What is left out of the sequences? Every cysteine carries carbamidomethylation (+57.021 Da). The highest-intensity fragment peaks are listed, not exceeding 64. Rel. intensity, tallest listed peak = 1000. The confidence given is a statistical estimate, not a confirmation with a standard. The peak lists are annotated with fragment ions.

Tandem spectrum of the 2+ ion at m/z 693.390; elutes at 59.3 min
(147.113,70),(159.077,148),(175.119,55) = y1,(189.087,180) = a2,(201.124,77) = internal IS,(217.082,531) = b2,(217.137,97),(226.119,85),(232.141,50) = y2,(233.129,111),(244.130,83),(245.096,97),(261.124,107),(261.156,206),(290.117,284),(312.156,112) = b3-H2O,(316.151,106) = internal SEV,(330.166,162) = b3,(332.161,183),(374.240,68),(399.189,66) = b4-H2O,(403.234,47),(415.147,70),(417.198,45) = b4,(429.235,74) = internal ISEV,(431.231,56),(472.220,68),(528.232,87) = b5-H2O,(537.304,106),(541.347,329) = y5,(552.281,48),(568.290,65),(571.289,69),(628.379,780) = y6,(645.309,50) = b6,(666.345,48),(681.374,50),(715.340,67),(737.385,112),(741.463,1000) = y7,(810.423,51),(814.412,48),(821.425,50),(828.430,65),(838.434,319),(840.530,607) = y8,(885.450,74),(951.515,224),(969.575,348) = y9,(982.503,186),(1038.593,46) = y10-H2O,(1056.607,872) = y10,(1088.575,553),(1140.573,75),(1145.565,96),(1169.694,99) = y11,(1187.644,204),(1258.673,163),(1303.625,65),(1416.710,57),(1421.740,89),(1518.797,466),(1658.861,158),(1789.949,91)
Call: SEISEVISPVLGR (99%)
Modifications: none; Elemental formula: C60H104N16O21; Calculated monoisotopic mass: 1384.7562 Da; Matched intensity: 51%; Cleavages seen: 9 of 12; Source protein: Flagellar M-ring protein (fliF, A0A0B7GQF1); Observed mass: 1384.765 Da
Probably co-isolated: TGMLGTPYAVHLTAEYLNK (3+), giving y1 147.113, b2 159.077, y2 261.156, b3 290.117, y3 374.240, y4 537.304, y5 666.345, y6 737.385, y7 838.434, y8 951.515, y9 1088.575, y10 1187.644, y11 1258.673, y12 1421.740, y13 1518.797, y16 1789.949

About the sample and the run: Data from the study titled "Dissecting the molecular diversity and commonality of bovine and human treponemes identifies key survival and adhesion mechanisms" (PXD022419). Recorded for this sample: organism: Treponema phagedenis; material: cell pellet. The proteins were cleaved with trypsin. The measurements were made on Q Exactive.